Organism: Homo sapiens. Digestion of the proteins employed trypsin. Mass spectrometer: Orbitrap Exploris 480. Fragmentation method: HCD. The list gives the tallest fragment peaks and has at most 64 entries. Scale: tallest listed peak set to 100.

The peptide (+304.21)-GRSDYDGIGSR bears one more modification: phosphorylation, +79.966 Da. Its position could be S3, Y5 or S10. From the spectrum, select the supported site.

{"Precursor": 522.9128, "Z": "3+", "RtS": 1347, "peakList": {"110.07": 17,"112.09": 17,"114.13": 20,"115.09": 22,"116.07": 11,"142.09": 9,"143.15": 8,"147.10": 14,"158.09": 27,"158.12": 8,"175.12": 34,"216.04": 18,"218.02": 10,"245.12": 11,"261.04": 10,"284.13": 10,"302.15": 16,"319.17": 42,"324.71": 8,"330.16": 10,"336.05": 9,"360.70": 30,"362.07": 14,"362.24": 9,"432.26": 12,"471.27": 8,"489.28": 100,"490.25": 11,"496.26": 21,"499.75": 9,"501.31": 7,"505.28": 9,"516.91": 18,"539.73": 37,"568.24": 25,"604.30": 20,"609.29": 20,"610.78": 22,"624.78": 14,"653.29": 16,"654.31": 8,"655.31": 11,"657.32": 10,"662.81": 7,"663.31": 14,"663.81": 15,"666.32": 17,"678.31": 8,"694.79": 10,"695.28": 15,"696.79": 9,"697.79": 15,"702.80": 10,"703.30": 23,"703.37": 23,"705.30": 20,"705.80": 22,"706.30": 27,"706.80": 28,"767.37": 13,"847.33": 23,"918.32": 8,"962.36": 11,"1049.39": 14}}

With the modification on Y5 there is a fit to b4 2+ at 360.70, y7 at 847.33 and y8 at 962.36; with it on S3 there is not. On the basis of y3 at 319.17, y5 at 489.28 and b6 2+ at 539.73, the site that fits is Y5, not S10. The site turns out to be Y5: (+304.21)-GRSDY(+79.97)DGIGSR.

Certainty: 99%
Fragment matches:
  112.09 Imm-R-NH3
  158.09 y1-NH3
  175.12 y1
  216.04 Imm-Y(ph)
  245.12 y2-NH3
  302.15 y3-NH3
  319.17 y3
  360.70 b4 2+
  362.24 b1
  432.26 y4
  471.27 y5-H2O
  489.28 y5
  490.25 p-H3PO4 3+
  501.31 b2-NH3
  516.91 p-H2O 3+
  539.73 b6 2+
  568.24 b7 2+
  604.30 y6
  624.78 b8 2+
  653.29 b9 2+
  703.37 b4-NH3
  847.33 y7
  962.36 y8
  1049.39 y9